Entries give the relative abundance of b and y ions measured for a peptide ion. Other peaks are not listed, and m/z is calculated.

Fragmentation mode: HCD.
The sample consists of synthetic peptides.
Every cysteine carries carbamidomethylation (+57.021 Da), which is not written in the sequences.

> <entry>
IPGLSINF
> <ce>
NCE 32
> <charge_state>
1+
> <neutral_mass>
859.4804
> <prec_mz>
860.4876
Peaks
(211.144,120) "b2"; (268.166,1000) "b3"; (280.129,250) "y2"; (381.250,170) "b4"; (468.282,600) "b5"
(581.366,130) "b6"; (695.409,210) "b7"; (747.404,800) "y7"

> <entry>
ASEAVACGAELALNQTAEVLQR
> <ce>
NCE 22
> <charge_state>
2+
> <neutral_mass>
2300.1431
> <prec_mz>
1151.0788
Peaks
(175.119,375) "y1"; (303.178,125) "y2"; (359.156,125) "b4"; (416.262,750) "y3"; (458.225,250) "b5"
(515.330,250) "y4"; (644.373,250) "y5"; (689.292,125) "b7"; (715.410,250) "y6"; (816.457,375) "y7"
(817.351,125) "b9"; (922.470,125) "y17++"; (944.516,375) "y8"; (946.393,375) "b10"; (1058.559,875) "y9"
(1059.478,625) "b11"; (1130.515,625) "b12"; (1171.643,1000) "y10"; (1242.680,625) "y11"; (1243.599,375) "b13"
(1355.764,500) "y12"; (1484.807,375) "y13"; (1612.865,375) "y15"; (1772.896,125) "y16"; (1843.933,375) "y17"
(1885.896,375) "b19"

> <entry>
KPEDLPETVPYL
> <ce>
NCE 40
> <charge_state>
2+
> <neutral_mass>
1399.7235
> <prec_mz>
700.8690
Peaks
(132.102,50) "y1"; (226.155,170) "b2"; (295.165,1000) "y2"; (340.684,20) "b6++"; (355.198,190) "b3"
(392.218,830) "y3"; (455.729,20) "b8++"; (470.225,190) "b4"; (491.286,10) "y4"; (583.309,490) "b5"
(680.361,30) "b6"; (809.404,110) "b7"; (910.452,160) "b8"; (1009.520,180) "b9"

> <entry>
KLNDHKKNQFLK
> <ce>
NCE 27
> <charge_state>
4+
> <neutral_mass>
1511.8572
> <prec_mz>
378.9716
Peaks
(147.113,417) "y1"; (204.136,21) "y3++"; (242.186,42) "b2"; (246.142,21) "b6+++"; (260.197,229) "y2"
(326.854,10) "b8+++"; (348.210,1000) "y8+++"; (368.709,31) "b6++"; (386.552,21) "y9+++"; (389.235,52) "y6++"
(407.265,188) "y3"; (418.563,73) "b10+++"; (424.567,135) "y10+++"; (453.282,208) "y7++"; (456.258,240) "b11+++"
(462.261,479) "y11+++"; (471.256,208) "b4"; (489.778,52) "b8++"; (521.811,188) "y8++"; (535.324,52) "y4"
(579.325,125) "y9++"; (608.315,42) "b5"; (627.341,125) "b10++"; (636.346,365) "y10++"; (649.367,94) "y5"
(736.410,31) "b6"; (777.462,83) "y6"; (905.557,21) "y7"

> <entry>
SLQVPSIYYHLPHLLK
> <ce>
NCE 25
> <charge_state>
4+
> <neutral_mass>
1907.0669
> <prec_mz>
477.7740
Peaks
(147.113,30) "y1"; (201.123,240) "b2"; (260.197,40) "y2"; (329.182,150) "b3"; (360.742,10) "y6++"
(373.281,20) "y3"; (395.226,70) "y9+++"; (428.250,100) "b4"; (429.271,90) "y7++"; (494.282,970) "y12+++"
(510.803,100) "y8++"; (527.305,150) "y13+++"; (569.991,20) "y14+++"; (592.335,290) "y9++"; (607.393,210) "y5"
(612.335,30) "b6"; (648.877,80) "y10++"; (692.393,230) "y11++"; (720.477,80) "y6"; (740.919,1000) "y12++"
(790.453,10) "y13++"; (857.536,50) "y7"; (1020.599,30) "y8"; (1183.662,10) "y9"

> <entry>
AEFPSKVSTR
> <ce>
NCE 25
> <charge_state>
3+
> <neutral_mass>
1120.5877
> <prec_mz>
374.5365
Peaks
(175.119,30) "y1"; (201.087,280) "b2"; (276.167,10) "y2"; (295.685,40) "y5++"; (339.201,80) "y6++"
(348.155,10) "b3"; (363.199,130) "y3"; (387.727,1000) "y7++"; (461.261,760) "y8++"; (462.267,270) "y4"
(525.783,60) "y9++"; (590.362,90) "y5"; (677.394,230) "y6"; (774.447,100) "y7"

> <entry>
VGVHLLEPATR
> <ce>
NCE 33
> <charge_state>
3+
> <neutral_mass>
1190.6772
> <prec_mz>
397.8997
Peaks
(157.097,20) "b2"; (175.119,160) "y1"; (222.632,280) "y4++"; (276.167,70) "y2"; (347.204,330) "y3"
(393.224,120) "b4"; (400.237,10) "y7++"; (444.257,1000) "y4"; (468.767,120) "y8++"; (506.309,180) "b5"
(546.812,30) "y10++"; (573.299,130) "y5"; (619.393,90) "b6"; (686.383,280) "y6"; (748.435,30) "b7"
(799.467,230) "y7"; (936.526,20) "y8"

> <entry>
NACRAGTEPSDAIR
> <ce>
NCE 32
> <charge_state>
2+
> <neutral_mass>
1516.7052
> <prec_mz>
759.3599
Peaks
(175.119,400) "y1"; (359.240,1000) "y3"; (658.352,800) "y6"; (860.368,600) "b8"; (1016.501,400) "y10"
(1159.480,800) "b11"

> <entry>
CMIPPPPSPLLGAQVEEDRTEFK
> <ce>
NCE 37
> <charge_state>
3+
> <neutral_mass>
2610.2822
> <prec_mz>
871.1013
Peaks
(147.113,120) "y1"; (292.078,930) "b2"; (294.181,170) "y2"; (405.162,310) "b3"; (680.373,150) "y5"
(761.381,120) "y13++"; (795.400,180) "y6"; (866.449,180) "y15++"; (924.442,130) "y7"; (958.492,170) "y17++"
(1007.018,1000) "y18++"; (1053.485,200) "y8"; (1055.544,360) "y19++"; (1104.071,250) "y20++"; (1152.553,150) "y9"
(1280.612,80) "y10"; (1408.670,190) "y12"; (1521.754,120) "y13"; (1731.891,110) "y15"; (1818.923,70) "y16"

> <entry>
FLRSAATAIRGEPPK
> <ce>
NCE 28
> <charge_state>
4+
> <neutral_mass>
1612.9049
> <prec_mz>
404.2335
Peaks
(147.113,90) "y1"; (171.113,40) "y3++"; (209.134,10) "b3++"; (244.166,180) "y2"; (252.650,10) "b4++"
(261.160,30) "b2"; (288.169,50) "b5++"; (323.522,30) "y9+++"; (323.687,30) "b6++"; (341.218,470) "y3"
(374.211,20) "b7++"; (398.737,160) "y7++"; (417.261,50) "b3"; (425.239,20) "b12+++"; (434.256,370) "y8++"
(451.925,330) "y13+++"; (470.261,10) "y4"; (484.780,500) "y9++"; (489.619,1000) "y14+++"; (504.293,40) "b4"
(520.298,190) "y10++"; (555.817,80) "y11++"; (575.330,210) "b5"; (599.333,20) "y12++"; (637.354,60) "b12++"
(646.367,150) "b6"; (685.881,10) "b13++"; (747.415,10) "b7"